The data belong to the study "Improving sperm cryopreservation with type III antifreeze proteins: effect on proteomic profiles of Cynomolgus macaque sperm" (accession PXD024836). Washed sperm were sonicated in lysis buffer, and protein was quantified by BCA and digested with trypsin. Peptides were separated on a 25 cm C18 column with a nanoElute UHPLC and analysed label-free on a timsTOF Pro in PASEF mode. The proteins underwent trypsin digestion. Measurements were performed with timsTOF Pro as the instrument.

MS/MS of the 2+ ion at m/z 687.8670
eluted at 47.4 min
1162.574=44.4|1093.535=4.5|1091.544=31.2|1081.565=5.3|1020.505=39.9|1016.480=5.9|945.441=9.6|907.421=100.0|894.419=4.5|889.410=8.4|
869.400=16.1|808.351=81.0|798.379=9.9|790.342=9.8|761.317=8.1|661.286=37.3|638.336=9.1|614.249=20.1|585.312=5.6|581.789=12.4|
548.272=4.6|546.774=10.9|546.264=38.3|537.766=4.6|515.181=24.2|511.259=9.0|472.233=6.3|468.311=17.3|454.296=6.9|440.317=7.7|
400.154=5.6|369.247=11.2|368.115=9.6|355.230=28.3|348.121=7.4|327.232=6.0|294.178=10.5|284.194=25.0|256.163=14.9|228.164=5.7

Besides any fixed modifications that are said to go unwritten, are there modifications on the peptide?
No, none.

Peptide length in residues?
12 amino acid residues.

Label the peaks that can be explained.
ion	m/z
y2 +FK	294.178
y4 +HD	546.264
y5 +D	661.286
y6 +F	808.351
y7 +V	907.421
y8 +I	1020.505
y9 +A	1091.544
y10 +A	1162.574
y10++	581.789
y11++ +L	638.336
b3 +VLA	284.194
b4 +A	355.230
b5 +I	468.311
b10	1081.565
y6-H2O	790.342
y7-H2O	889.410
y9-NH3++	537.766
a5	440.317
internal LAA	256.163
internal DHD	368.115
internal LAAI	369.247
internal FDH	400.154
internal FDHD	515.181

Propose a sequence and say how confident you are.
VLAAIVFDHDFK
ID confidence: very high

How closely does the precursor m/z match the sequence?
The calculated value is m/z 687.8744, and the resulting error is -10.8 ppm.